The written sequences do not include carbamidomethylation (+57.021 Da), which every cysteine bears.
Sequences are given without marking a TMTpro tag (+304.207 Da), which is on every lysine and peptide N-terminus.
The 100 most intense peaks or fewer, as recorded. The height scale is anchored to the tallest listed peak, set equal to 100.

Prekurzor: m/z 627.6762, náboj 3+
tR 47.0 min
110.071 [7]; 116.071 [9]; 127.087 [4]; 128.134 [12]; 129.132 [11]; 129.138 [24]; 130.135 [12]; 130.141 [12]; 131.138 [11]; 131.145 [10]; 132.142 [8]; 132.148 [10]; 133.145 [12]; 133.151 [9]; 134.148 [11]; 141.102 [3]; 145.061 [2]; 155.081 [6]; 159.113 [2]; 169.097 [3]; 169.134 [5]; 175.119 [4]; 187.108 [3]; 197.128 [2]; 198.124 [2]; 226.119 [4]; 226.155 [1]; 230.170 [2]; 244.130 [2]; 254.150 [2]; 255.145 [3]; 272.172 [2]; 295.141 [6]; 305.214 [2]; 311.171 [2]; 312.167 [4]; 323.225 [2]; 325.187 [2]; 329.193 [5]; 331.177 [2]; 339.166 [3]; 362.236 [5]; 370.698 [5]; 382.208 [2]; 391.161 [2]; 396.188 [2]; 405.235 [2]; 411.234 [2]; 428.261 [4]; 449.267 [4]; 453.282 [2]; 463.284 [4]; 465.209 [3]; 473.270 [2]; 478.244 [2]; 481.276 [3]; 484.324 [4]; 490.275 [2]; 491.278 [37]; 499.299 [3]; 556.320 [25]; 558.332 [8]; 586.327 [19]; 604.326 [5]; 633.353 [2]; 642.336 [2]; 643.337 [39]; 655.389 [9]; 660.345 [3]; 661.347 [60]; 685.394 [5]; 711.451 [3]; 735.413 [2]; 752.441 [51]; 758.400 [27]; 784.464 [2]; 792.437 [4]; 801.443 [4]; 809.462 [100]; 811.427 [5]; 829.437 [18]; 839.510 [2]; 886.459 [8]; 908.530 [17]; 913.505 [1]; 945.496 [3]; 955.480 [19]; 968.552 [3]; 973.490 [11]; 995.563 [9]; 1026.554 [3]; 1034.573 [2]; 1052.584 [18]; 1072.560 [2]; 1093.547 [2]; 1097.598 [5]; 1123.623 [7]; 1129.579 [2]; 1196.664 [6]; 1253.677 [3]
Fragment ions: 175.119 is y1, 272.172 is y2, 329.193 is y3, 428.261 is y4, 499.299 is y5, 556.320 is y6, 655.389 is y7, 752.441 is y8, 809.462 is y9, 405.235 is y9²⁺, 908.530 is y10, 995.563 is y11, 1052.584 is y12, 1123.623 is y13, 362.236 is b1, 491.278 is b2, 604.326 is b3, 661.347 is b4, 758.400 is b5, 829.437 is b6, 886.459 is b7, 973.490 is b8, 1072.560 is b9, 1129.579 is b10, 255.145 is y2-NH3, 312.167 is y3-NH3, 411.234 is y4-NH3, 735.413 is y8-NH3, 792.437 is y9-NH3, 1034.573 is y12-H2O, 473.270 is b2-H2O, 643.337 is b4-H2O, 811.427 is b6-H2O, 955.480 is b8-H2O, 463.284 is a2, 633.353 is a4, 801.443 is a6, 945.496 is a8, 127.087 is internal-GP-CO, 141.102 is internal-PA-CO, 145.061 is internal-GS, 155.081 is internal-GP, 159.113 is internal-SV-CO, 169.097 is internal-PA, 169.134 is internal-PV-CO, 187.108 is internal-SV, 197.128 is internal-PV, 226.119 is internal-GPA, 244.130 is internal-GSV, 254.150 is internal-VGP, 311.171 is internal-GPVG, 325.187 is internal-PVGA, 339.166 is internal-P(+15.99)GPA, 396.188 is internal-P(+15.99)GPAG, 481.276 is internal-PVGAVG, 305.214 is tag ion, 128.134 is reporter, 129.132 is reporter, 129.138 is reporter, 130.135 is reporter, 130.141 is reporter, 131.138 is reporter, 131.145 is reporter, 132.142 is reporter, 132.148 is reporter, 133.145 is reporter, 133.151 is reporter, 134.148 is reporter
Interpretation: GEP(+15.99)GPAGSVGPVGAVGPR (very likely)
Modified residues: oxidation on P3
Elemental formula: C75[13C]7H134N22[15N]2O26
Theoretical neutral mass: 1880.0077 Da
Mass error: -0.5 ppm
Intensity explained: 85%
Protein match: Collagen alpha-2(I) chain (Col1a2, P02466)
Protein's organism: Rattus norvegicus
Precursor neutral mass: 1880.007 Da
Order not shown by the fragments: none

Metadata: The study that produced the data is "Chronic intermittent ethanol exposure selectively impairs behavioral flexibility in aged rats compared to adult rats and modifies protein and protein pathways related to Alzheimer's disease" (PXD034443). Organism of origin: Rattus norvegicus. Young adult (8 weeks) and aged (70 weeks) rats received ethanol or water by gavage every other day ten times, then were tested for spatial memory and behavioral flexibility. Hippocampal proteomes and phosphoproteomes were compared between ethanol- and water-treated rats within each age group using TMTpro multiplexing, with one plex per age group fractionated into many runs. Sample conditions: material: hippocampus; time: aged (70 weeks old at start); tmt mix: ethanol gavage and water gavage rats; fraction: 19. The protease here was trypsin. The experiment used Q Exactive HF as its mass spectrometer.